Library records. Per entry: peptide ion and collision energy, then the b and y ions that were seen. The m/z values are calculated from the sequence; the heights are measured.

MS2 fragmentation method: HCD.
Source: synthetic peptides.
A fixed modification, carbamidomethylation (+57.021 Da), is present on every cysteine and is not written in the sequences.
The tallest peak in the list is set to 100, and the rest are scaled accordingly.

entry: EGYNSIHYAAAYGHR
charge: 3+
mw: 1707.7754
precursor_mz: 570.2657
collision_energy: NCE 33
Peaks
156.5926	3% [y2++]
175.1190	43% [y1]
185.1033	5% [y3++]
187.0713	7% [b2]
266.6350	24% [y4++]
302.1535	11% [y5++]
312.1779	12% [y2]
337.6721	4% [y6++]
369.1993	72% [y3]
373.1906	1% [y7++]
454.7223	3% [y8++]
523.2518	68% [y9++]
532.2626	80% [y4]
579.7938	9% [y10++]
603.2997	72% [y5]
623.3098	23% [y11++]
674.3369	73% [y6]
680.3312	33% [y12++]
745.3740	83% [y7]
761.8629	12% [y13++]
790.3737	14% [y14++]
801.3526	2% [b7]
908.4373	100% [y8]
1035.4530	2% [b9]
1045.4962	40% [y9]
1158.5803	2% [y10]
1177.5272	2% [b11]

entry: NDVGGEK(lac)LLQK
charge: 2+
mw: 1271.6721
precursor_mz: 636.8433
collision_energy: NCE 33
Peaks
147.1128	23% [y1]
230.0771	79% [b2]
275.1714	11% [y2]
329.1456	31% [b3]
386.1670	2% [b4]
388.2554	18% [y3]
444.2635	1% [y7++]
472.7742	1% [y8++]
501.3395	13% [y4]
522.3084	3% [y9++]
572.2311	1% [b6]
701.4556	13% [y5]
772.3472	1% [b7]
830.4982	5% [y6]
887.5197	17% [y7]
944.5411	100% [y8]
1043.6095	23% [y9]
1158.6365	2% [y10]

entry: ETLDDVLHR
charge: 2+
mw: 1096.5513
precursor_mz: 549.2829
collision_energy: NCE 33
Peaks
175.1190	52% [y1]
231.0975	17% [b2]
262.6688	3% [y4++]
312.1779	42% [y2]
320.1823	8% [y5++]
344.1816	2% [b3]
377.6957	10% [y6++]
425.2619	52% [y3]
434.2378	18% [y7++]
484.7616	8% [y8++]
524.3303	39% [y4]
639.3573	55% [y5]
673.3039	1% [b6]
754.3842	100% [y6]
867.4683	59% [y7]
923.4469	2% [b8]
968.5160	5% [y8]

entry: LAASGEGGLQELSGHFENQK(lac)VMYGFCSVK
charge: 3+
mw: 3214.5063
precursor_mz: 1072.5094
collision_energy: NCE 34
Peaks
147.1128	7% [y1]
185.1284	42% [b2]
246.1812	2% [y2]
256.1656	11% [b3]
333.2133	9% [y3]
343.1976	2% [b4]
400.2191	9% [b5]
529.2617	4% [b6]
545.7567	4% [y9++]
643.3046	4% [b8]
697.3338	6% [y6]
1013.4898	3% [b11]
1126.5739	100% [b12]
1344.1333	2% [y23++]

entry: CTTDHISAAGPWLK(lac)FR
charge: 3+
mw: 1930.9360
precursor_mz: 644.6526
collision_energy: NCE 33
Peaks
175.1190	67% [y1]
318.1974	8% [y4++]
322.1874	26% [y2]
459.7634	28% [y6++]
522.3035	65% [y3]
635.3875	100% [y4]
821.4669	84% [y5]
918.5196	40% [y6]
975.5411	32% [y7]
1014.4309	13% [b10]
1204.6473	20% [y10]

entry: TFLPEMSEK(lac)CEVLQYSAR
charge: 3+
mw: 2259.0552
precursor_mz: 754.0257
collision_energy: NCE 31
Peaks
175.1190	21% [y1]
249.1234	100% [b2]
312.6586	6% [y5++]
333.1881	18% [y3]
362.2074	19% [b3]
459.2602	10% [b4]
496.2514	37% [y4]
568.2706	8% [b9++]
588.3028	6% [b5]
624.3100	46% [y5]
719.3433	16% [b6]
737.3940	57% [y6]
806.3753	4% [b7]
836.4625	14% [y7]
935.4179	3% [b8]

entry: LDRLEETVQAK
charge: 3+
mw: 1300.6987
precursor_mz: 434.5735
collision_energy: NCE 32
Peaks
147.1128	35% [y1]
193.1133	3% [b3++]
218.1499	14% [y2]
229.1183	12% [b2]
314.1767	5% [b5++]
338.1872	4% [y6++]
346.2085	10% [y3]
378.6980	1% [b6++]
385.2194	4% [b3]
445.2769	8% [y4]
537.3011	7% [y9++]
546.3246	16% [y5]
594.8146	100% [y10++]
627.3461	10% [b5]
675.3672	5% [y6]
756.3887	10% [b6]
857.4363	1% [b7]
917.4938	1% [y8]
956.5048	1% [b8]

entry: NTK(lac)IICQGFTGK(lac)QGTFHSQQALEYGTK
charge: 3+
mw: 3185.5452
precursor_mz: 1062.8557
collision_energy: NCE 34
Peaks
147.1128	11% [y1]
216.0979	7% [b2]
248.1605	7% [y2]
305.1819	19% [y3]
401.7100	3% [b6++]
416.2140	100% [b3]
468.2453	38% [y4]
529.2980	27% [b4]
597.2878	19% [y5]
642.3821	4% [b5]
710.3719	13% [y6]
781.4091	11% [y7]
909.4677	8% [y8]
976.4791	4% [y17++]
1027.0029	5% [y18++]
1037.5262	4% [y9]
1100.5371	6% [y19++]
1124.5582	17% [y10]
1129.0479	9% [y20++]
1239.0975	5% [b21++]
1261.6172	16% [y11]
1408.6855	7% [y12]
1566.7546	15% [y14]
1694.8132	5% [y15]

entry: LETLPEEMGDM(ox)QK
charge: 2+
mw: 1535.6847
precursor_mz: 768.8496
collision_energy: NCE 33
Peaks
147.1128	11% [y1]
243.1339	61% [b2]
344.1816	61% [b3]
422.2068	12% [y3]
537.2337	4% [y4]
540.7205	26% [y9++]
594.2552	15% [y5]
725.2957	14% [y6]
854.3383	12% [y7]
983.3809	11% [y8]
1080.4336	100% [y9]
1193.5177	6% [y10]
1294.5653	6% [y11]

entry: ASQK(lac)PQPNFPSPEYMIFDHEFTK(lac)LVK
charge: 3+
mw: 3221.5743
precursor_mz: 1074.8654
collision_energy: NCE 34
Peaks
147.1128	19% [y1]
159.0764	8% [b2]
244.1292	4% [b4++]
246.1812	18% [y2]
287.1350	29% [b3]
359.2653	15% [y3]
405.2112	3% [b7++]
487.2511	100% [b4]
537.3031	4% [y8++]
559.3813	17% [y4]
584.2933	27% [b10++]
660.4291	16% [y5]
668.3508	4% [y10++]
712.3624	11% [b6]
724.8928	3% [y11++]
807.4974	19% [y6]
871.9448	5% [y13++]
936.5400	17% [y7]
944.4509	4% [b16++]
984.9924	34% [y15++]
1028.5084	11% [y16++]
1070.5265	4% [b9]
1073.5990	42% [y8]
1077.0348	47% [y17++]
1150.5690	20% [y18++]
1188.6259	22% [y9]
1207.5905	4% [y19++]
1256.1168	55% [y20++]
1335.6943	41% [y10]
1351.6641	11% [b12]
1368.6725	8% [y22++]
1448.7784	21% [y11]
1579.8188	13% [y12]
1742.8822	8% [y13]
1968.9775	12% [y15]

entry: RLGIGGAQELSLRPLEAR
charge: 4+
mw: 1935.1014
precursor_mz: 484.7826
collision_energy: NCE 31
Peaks
175.1190	23% [y1]
246.1561	54% [y2]
249.1634	9% [b5++]
270.1924	2% [b2]
277.6741	5% [b6++]
293.1714	2% [y5++]
313.1927	17% [b7++]
327.2139	15% [b3]
371.2219	10% [y6++]
375.1987	6% [y3]
427.7640	14% [y7++]
437.9175	1% [y11+++]
440.2980	17% [b4]
451.2650	1% [b13+++]
461.5965	1% [y12+++]
471.2800	75% [y8++]
488.2827	1% [y4]
497.3195	30% [b5]
527.8220	67% [y9++]
554.3409	82% [b6]
564.3248	1% [b16+++]
585.3355	24% [y5]
592.3433	100% [y10++]
625.3780	43% [b7]
656.3726	39% [y11++]
676.3939	1% [b13++]
691.8912	5% [y12++]
720.4019	6% [y13++]
748.9126	4% [y14++]
753.4366	22% [b8]
881.5021	1% [b17++]
882.4792	7% [b9]

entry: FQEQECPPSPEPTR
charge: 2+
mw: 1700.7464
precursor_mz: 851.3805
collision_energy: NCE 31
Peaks
175.1190	11% [y1]
276.1343	39% [b2]
276.1666	75% [y2]
373.2194	38% [y3]
405.1768	12% [b3]
440.7298	14% [y8++]
533.2354	3% [b4]
599.3148	15% [y5]
662.2780	10% [b5]
783.3995	28% [y7]
880.4523	100% [y8]
919.3615	2% [b7]
1040.4829	39% [y9]
1169.5255	29% [y10]
1297.5841	12% [y11]
1426.6267	21% [y12]

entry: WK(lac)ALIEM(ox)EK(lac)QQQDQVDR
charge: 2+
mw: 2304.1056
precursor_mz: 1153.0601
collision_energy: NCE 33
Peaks
175.1190	35% [y1]
290.1459	17% [y2]
387.2027	75% [b2]
389.2143	7% [y3]
458.2398	100% [b3]
517.2729	35% [y4]
571.3239	35% [b4]
632.2998	22% [y5]
684.4079	11% [b5]
760.3584	19% [y6]
888.4170	25% [y7]
1016.4756	30% [y8]
1089.5286	5% [b8]
1216.5917	41% [y9]
1345.6343	20% [y10]
1492.6697	14% [y11]
1621.7123	29% [y12]
1734.7963	12% [y13]
1847.8804	5% [y14]
1918.9175	7% [y15]

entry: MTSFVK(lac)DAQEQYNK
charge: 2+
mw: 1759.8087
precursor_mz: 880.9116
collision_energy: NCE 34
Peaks
147.1128	8% [y1]
233.0954	16% [b2]
261.1557	19% [y2]
320.1275	9% [b3]
424.2191	18% [y3]
467.1959	6% [b4]
552.2776	15% [y4]
566.2643	3% [b5]
598.2831	2% [y9++]
647.8173	3% [y10++]
681.3203	17% [y5]
809.3788	9% [y6]
880.4159	100% [y7]
881.4073	57% [b7]
952.4445	2% [b8]
995.4429	43% [y8]
1195.5590	57% [y9]
1294.6273	20% [y10]
1441.6958	5% [y11]
1528.7278	6% [y12]